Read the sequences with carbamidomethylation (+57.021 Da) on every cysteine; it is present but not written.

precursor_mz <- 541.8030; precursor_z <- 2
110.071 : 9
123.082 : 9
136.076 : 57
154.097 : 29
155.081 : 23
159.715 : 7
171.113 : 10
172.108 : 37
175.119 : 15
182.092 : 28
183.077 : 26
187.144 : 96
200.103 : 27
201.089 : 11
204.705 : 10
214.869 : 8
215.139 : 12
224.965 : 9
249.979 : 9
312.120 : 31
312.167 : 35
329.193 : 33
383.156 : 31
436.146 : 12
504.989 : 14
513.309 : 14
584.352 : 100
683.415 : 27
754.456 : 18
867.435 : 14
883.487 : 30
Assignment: QAEAVAALPGR, 99%
Calculated monoisotopic mass: 1081.5880 Da | Error: +3.2 ppm | Intensity explained: 63% | Bond coverage: 7 of 10 | Protein's organism: Synechococcus elongatus | Measured neutral mass: 1081.591 Da | Residues the ladder does not order: Q1-A2, A7-L8, P9-G10
Assignments: {"155.081": "int(PG)", "171.113": "int(AV)", "172.108": "a2", "175.119": "y1", "182.092": "b2-18", "183.077": "b2-17", "200.103": "b2", "201.089": "int(AE)", "312.120": "b3-17", "312.167": "y3-17", "329.193": "y3", "383.156": "b4-17", "513.309": "y5", "584.352": "y6", "683.415": "y7", "754.456": "y8", "883.487": "y9"}

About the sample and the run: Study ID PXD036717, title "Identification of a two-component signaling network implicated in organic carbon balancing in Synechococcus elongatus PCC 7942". organism=Synechococcus elongatus PCC 7942 = FACHB-805. The study looks for two-component signaling proteins in Synechococcus elongatus PCC 7942 that may sense sugar or energy status, using a strain engineered to export sucrose (CscB-SPS). Proximity labeling with APEX2 fused to RpaA, CikB, ManS or NblS mapped the protein interactors of each factor against the parent strain without the fusion. The runs here are combined search outputs for each bait-versus-control comparison. Conditions of this sample: strain: PCC 7942; material: cells; genotype: sucrose export strain (CscB-SPS); extract: streptavidin-enriched biotinylated proteins; comparison: ManS-APEX2 bait versus parent strain without fusion. Protease for the digest: trypsin. Data acquired on Q Exactive. Multiply charged fragments may be listed at their singly charged m/z, since the data were charge-deconvoluted.